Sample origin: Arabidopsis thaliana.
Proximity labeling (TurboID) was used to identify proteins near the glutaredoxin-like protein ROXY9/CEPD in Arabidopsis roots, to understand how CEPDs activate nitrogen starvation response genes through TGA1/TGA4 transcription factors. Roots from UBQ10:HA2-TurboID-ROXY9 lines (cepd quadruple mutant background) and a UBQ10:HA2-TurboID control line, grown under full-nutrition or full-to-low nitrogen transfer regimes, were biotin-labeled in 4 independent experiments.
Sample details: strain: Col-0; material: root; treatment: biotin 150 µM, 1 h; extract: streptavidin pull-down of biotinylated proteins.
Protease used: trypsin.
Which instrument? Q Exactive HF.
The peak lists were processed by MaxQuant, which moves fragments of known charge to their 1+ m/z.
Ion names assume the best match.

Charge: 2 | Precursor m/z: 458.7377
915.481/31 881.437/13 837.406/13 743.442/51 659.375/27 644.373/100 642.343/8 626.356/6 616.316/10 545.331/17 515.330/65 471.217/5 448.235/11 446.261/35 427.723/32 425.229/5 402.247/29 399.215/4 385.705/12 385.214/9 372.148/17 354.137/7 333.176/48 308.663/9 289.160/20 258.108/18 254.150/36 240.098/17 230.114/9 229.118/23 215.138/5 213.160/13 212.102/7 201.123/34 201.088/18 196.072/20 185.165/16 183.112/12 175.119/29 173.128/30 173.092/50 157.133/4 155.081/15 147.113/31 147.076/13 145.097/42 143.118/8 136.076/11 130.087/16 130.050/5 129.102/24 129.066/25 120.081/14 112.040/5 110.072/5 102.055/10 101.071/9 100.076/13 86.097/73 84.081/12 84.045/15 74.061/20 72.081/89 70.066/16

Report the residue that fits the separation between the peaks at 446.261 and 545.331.
The separation is 99.070, consistent with valine (V) at residue mass 99.068.

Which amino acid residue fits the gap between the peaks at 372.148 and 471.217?
Difference 99.069, in line with valine (V) (residue mass 99.068).

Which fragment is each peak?
- imm(V), 72.081
- imm(T), 74.061
- imm(E-H2O), 84.045
- imm(K-NH3), 84.081
- imm(L/I), 86.097
- imm(Q), 101.071
- a1, 102.055
- y1-H2O, 129.102
- b1, 130.050
- y1-NH3, 130.087
- y1, 147.113
- a2, 230.114
- b2-H2O, 240.098
- b2, 258.108
- y3, 333.176
- b3-H2O, 354.137
- b3, 372.148
- y7-H2O^2+, 385.214
- y7-NH3^2+, 385.705
- y4, 446.261
- b4, 471.217
- y5, 545.331
- y6-NH3, 642.343
- y6, 659.375

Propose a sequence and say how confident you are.
* (+27.99)-TQNVLGEK (prob. 0.85)
* T(+27.99)QNVLGEK (prob. 0.05)
The fragments leave the site open.

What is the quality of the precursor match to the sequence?
The calculated m/z is 458.7404, so the error is -5.8 ppm.

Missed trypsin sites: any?
Count: 0.

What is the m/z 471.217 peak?
The peak at m/z 471.217 comes from b4, that is, the first 4 residues (TQNV), charge 1+.